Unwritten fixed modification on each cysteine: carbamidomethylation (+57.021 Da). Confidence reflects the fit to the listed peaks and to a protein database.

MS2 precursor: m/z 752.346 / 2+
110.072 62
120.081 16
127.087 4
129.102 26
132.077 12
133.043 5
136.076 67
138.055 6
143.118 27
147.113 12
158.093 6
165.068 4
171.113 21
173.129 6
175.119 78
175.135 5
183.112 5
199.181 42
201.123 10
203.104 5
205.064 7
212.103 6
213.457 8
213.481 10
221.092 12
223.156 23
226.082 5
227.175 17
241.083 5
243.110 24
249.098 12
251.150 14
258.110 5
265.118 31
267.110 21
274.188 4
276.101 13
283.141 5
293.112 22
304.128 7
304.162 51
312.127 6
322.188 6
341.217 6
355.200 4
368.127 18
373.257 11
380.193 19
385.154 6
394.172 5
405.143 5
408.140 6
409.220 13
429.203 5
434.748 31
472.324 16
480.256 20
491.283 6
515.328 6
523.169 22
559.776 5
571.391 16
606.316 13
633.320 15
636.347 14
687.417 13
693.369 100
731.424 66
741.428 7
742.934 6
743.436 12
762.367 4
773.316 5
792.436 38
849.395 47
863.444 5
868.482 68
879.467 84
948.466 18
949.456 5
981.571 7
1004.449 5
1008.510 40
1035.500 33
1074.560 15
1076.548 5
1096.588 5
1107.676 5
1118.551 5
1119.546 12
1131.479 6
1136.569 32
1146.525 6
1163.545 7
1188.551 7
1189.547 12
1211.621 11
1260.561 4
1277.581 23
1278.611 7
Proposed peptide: YGM(+15.99)QESVGGVASFR
Probability correct: 99%
Modifications: oxidation on M3
Formula: C64H98N18O22S
Share of listed intensity explained: 33%
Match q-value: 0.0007
Protein's organism: Dreissena polymorpha
Order taken from the database: Y1-G2, G9-V10
Fragment assignments:
120.081,immonium F
136.076,immonium Y
158.093,y1-NH3
175.119,y1
221.092,b2
304.128,b3-CH4SO
322.188,y2
368.127,b3
405.143,internal-M(+15.99)QE
409.220,y3
480.256,y4
636.347,y6
693.369,y7
792.436,y8
879.467,y9
1008.510,y10
1118.551,y11-H2O
1119.546,y11-NH3
1136.569,y11

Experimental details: The sample material stems from Dreissena polymorpha. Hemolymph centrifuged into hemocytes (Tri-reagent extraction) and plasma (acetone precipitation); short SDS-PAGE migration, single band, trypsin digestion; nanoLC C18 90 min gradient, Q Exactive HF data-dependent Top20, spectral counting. Protease for the digest: trypsin. Acquired on Q Exactive HF.